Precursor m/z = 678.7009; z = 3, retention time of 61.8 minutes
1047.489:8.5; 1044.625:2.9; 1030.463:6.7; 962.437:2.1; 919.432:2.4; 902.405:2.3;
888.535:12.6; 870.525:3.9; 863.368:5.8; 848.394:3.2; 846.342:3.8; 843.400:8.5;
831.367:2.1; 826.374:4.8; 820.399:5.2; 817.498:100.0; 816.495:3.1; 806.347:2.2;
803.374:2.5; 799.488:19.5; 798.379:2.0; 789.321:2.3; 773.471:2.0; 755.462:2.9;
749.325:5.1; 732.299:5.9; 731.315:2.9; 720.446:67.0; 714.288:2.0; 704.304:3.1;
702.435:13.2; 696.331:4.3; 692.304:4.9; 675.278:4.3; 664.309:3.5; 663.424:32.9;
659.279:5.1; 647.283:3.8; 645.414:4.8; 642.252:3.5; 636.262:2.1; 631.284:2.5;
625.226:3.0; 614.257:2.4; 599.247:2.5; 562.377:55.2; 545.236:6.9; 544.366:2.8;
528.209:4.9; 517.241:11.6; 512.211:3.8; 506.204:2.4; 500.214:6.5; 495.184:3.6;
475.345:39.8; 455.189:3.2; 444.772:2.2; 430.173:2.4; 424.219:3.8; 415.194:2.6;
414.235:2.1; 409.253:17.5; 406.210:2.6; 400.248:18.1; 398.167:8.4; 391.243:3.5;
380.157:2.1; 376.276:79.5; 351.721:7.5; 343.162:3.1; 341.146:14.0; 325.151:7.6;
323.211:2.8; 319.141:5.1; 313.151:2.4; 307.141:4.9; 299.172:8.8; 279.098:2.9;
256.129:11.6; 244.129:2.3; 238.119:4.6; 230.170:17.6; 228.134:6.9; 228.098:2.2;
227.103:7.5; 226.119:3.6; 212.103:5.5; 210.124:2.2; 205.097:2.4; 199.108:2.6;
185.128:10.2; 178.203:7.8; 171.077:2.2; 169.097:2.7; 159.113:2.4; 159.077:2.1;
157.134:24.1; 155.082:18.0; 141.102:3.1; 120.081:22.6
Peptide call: AINPENGFFGVAPGTSVK[TMT6plex] (very high)
Mods: a TMT 6/10/11-plex tag on K18
Chemical formula: C90[13C]4H145N22[15N]O27
Explained intensity: 79%
Backbone bonds with an ion: 13 of 17
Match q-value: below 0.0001
Source protein: Phosphoenolpyruvate carboxykinase, cytosolic [GTP] (Pck1, Q9Z2V4)
Location: 325-342
Organism: Mus musculus
Measured neutral mass: 2033.081 Da
Annotation: 817.498 -> y_6, 376.276 -> y_1, 720.446 -> y_5, 562.377 -> y_3, 475.345 -> y_2, 663.424 -> y_4, 157.134 -> a_2, 120.081 -> imm F, 799.488 -> y_6-H2O, 400.248 -> y_6-H2O(2+), 155.082 -> internal PG, 230.170 -> whole tag, 409.253 -> y_6(2+), 341.146 -> internal NPE, 702.435 -> y_5-H2O, 888.535 -> y_7, 256.129 -> internal PGT, 185.128 -> b_2, 299.172 -> b_3, 843.400 -> b_8, 1047.489 -> b_10, 398.167 -> internal PENG, 351.721 -> y_5-H2O(2+), 227.103 -> internal PE, 545.236 -> internal PENGF, 228.134 -> internal IN, 1030.463 -> b_10-NH3, 212.103 -> internal NP, 319.141 -> internal NGF, 692.304 -> internal PENGFF, 645.414 -> y_4-H2O, 826.374 -> b_8-NH3, 238.119 -> internal PGT-H2O, 696.331 -> b_7, 870.525 -> y_7-H2O, 226.119 -> internal APG, 455.189 -> internal NPEN, 141.102 -> internal AP-CO, 343.162 -> internal PGTS, 1044.625 -> y_9, 323.211 -> y_4-H2O(2+), 544.366 -> y_3-H2O, 169.097 -> internal AP, 199.108 -> internal PE-CO, 205.097 -> internal GF, 444.772 -> y_7(2+), 159.077 -> internal GT

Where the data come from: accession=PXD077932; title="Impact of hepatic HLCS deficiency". Sample source (organism): Mus musculus. Experimental condition: run type: fraction series; material: liver; genotype: Hlcs floxed; time: 24 h fasted; tmt mix: eGFP-injected control and iCre-injected Hlcs liver knockout; fraction: 3. The protease here was trypsin. Run on Orbitrap Fusion Lumos, fragmented with HCD.